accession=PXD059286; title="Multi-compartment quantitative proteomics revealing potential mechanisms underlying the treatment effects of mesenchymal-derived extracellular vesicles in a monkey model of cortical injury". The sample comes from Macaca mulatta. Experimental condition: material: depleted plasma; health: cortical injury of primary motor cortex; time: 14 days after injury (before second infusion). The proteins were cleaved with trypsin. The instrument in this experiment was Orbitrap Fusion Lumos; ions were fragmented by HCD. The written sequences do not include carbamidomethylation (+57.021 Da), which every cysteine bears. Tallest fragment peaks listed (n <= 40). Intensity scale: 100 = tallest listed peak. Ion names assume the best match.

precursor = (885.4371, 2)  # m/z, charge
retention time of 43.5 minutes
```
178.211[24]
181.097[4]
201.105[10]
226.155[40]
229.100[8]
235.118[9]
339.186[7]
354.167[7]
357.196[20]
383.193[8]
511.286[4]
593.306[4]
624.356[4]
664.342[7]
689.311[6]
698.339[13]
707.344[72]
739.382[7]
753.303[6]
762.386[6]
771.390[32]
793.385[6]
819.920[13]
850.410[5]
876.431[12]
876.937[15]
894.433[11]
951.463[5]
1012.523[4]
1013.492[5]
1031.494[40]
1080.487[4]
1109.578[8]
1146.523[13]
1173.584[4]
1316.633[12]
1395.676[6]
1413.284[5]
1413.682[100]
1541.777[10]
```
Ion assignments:
  593.31 y5
  664.34 y6
  793.39 y7
  894.43 y8
  1031.49 y9
  1146.52 y10
  1316.63 y12
  1413.68 y13
  707.34 y13++
  1541.78 y14
  771.39 y14++
  819.92 y15++
  229.10 b2
  357.20 b3
  624.36 b6
  739.38 b7
  1013.49 y9-H2O
  1395.68 y13-H2O
  698.34 y13-H2O++
  762.39 y14-H2O++
  339.19 b3-H2O
  201.11 a2
  226.16 internal PK
  383.19 internal PGLD
Interpretation: MPKPGLDHTEASFSPR
Probability: 99%
Competing matches: none
Molecular formula: C77H120N22O24S
Monoisotopic mass: 1768.8567 Da
Precursor mass error: +1.7 ppm
Bond coverage: 10 of 15
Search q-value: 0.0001
Organism: Macaca mulatta
Order taken from the database: G5-L6, S12-R16